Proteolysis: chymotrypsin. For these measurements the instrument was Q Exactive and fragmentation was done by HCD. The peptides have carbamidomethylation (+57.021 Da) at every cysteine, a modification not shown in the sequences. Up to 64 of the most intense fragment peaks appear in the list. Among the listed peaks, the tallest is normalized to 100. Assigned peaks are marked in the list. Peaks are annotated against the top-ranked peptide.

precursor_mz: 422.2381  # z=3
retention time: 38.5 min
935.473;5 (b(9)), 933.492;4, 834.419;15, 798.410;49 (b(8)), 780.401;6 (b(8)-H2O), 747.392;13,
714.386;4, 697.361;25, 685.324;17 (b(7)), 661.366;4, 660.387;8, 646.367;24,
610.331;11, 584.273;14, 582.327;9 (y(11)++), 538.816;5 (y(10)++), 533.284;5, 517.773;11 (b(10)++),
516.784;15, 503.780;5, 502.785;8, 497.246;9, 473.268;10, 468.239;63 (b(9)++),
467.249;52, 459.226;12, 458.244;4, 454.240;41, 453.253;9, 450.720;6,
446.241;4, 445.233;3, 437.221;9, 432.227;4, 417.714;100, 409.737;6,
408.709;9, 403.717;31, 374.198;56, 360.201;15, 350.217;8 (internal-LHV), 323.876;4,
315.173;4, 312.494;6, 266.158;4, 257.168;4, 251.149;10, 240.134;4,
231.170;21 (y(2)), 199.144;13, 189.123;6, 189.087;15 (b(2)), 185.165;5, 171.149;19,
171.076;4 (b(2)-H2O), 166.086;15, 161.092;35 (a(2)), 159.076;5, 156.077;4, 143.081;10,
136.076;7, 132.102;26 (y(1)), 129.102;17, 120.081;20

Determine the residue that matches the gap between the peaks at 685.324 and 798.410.
Gap 113.086: leucine or isoleucine (L/I), residue mass 113.084.

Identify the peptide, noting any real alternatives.
TSARPGDLHVVL
How sure: 0.99

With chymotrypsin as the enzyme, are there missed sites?
Cleavage did not occur after L8; the total is 1.

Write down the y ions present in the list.
y1, y2, y10 and y11.

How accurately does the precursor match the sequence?
Calc. m/z 422.2385, error -0.8 ppm.

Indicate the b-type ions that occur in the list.
b2, b7, b8, b9 and b10.